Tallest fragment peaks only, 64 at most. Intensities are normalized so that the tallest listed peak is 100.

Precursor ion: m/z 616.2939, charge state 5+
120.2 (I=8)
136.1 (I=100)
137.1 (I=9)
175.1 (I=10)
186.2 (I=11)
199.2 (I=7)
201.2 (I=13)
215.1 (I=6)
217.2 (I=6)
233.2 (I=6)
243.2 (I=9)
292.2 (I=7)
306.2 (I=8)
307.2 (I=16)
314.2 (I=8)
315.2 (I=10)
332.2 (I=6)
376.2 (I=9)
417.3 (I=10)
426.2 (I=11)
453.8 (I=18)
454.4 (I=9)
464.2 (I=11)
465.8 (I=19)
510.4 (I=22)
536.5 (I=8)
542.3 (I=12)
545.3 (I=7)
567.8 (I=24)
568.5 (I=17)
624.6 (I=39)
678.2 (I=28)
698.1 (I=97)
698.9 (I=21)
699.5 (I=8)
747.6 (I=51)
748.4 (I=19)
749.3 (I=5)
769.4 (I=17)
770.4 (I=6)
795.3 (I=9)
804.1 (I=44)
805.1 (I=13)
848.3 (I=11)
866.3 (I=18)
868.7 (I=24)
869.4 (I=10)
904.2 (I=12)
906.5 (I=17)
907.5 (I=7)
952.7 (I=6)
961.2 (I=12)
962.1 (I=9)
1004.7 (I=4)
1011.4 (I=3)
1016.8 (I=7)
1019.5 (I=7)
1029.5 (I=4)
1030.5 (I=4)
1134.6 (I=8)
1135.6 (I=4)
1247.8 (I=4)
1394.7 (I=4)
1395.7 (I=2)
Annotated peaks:
* 136.1 = imm(Y)
* 698.1 = y11²⁺
* 747.6 = y12²⁺
* 804.1 = y13²⁺
* 624.6 = y10²⁺
* 868.7 = y14²⁺
* 567.8 = y9²⁺
* 510.4 = y8²⁺
* 866.3 = b9
* 453.8 = y7²⁺
* 769.4 = y6
* 906.5 = y7
* 307.2 = a4
* 904.2 = y15²⁺
* 542.3 = y4
* 961.2 = y16²⁺
* 848.3 = b9-H2O
* 464.2 = b5
* 175.1 = y1
* 795.3 = b8
* 1134.6 = y9
* 120.2 = imm(F)
* 306.2 = y2
* 536.5 = y13³⁺
* 907.5 = y7 iso1
* 1019.5 = y8
* 770.4 = y6 iso1
* 1029.5 = b10
* 1135.6 = y9 iso1
* 1394.7 = y11
* 1247.8 = y10
* 1011.4 = b10-H2O
* 1395.7 = y11 iso1
Putative IDs:
#1 GGGYESEDAYQNAELVFLDIHNIHVMR (0.99)
PTMs: none; Matched intensity: 67%; Bond coverage: 18 of 26; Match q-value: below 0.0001; From protein: Phosphatidylinositol-3,5-bisphosphate 3-phosphatase MTMR2 (Mtmr2, Q9Z2D1); Location: 334-360; Organism: Mus musculus; Precursor neutral mass: 3076.433 Da

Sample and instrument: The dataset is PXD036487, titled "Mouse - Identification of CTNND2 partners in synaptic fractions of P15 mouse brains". The sample was taken from Mus musculus. Experimental condition: strain: Swiss; material: brain synaptic membrane fraction; time: postnatal day 15. The proteins underwent trypsin digestion. Spectra from Orbitrap Fusion, fragmentation method HCD. The fragment scans are low resolution (about ±0.5 m/z).